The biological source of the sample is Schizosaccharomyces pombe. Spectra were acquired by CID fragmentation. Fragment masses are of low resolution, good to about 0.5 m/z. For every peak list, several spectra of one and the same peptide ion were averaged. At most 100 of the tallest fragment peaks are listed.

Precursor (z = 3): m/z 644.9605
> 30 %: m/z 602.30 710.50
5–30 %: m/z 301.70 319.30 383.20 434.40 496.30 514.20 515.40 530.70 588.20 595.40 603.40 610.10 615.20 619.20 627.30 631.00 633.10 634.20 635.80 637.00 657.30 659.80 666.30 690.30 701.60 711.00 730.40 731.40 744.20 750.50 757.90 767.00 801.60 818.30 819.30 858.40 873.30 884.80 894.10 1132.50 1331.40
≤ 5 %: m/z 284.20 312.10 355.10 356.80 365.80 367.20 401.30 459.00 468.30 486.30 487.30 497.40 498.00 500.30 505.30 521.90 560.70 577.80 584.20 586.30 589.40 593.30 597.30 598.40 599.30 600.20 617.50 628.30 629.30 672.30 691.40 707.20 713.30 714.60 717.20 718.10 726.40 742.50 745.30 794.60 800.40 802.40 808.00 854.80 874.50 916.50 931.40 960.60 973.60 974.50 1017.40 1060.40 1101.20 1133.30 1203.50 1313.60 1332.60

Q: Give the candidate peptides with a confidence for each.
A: EEAAITEESGDAQPADTAK, 99%

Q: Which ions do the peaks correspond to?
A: 602.30 [y6], 710.50 [y14 2+], 514.20 [b5], 767.00 [y15 2+], 730.40 [y7], 496.30 [b5-H2O], 603.40 [y6 M+1], 301.70 [y6 2+], 666.30 [b13 2+], 884.80 [b18-H2O 2+], 701.60 [y14-H2O 2+ or y14-NH3 2+], 1331.40 [b13], 894.10 [b18 2+ or y18-NH3 2+], 383.20 [b4-H2O], 615.20 [b6], 659.80 [y13 2+], 731.40 [y7 M+1], 873.30 [b8], 319.30 [y3], 744.20 [b7], 1132.50 [b11], 1332.60 [b13 M+1], 1203.50 [b12], 745.30 [b7 M+1], 497.40 [b5-H2O M+1], 312.10 [b3-H2O], 916.50 [y9], 1133.30 [b11 M+1], 1060.40 [y11], 1017.40 [b10], 505.30 [y5]

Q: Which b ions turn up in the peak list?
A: b5, b6, b7, b8, b10, b11, b12 and b13.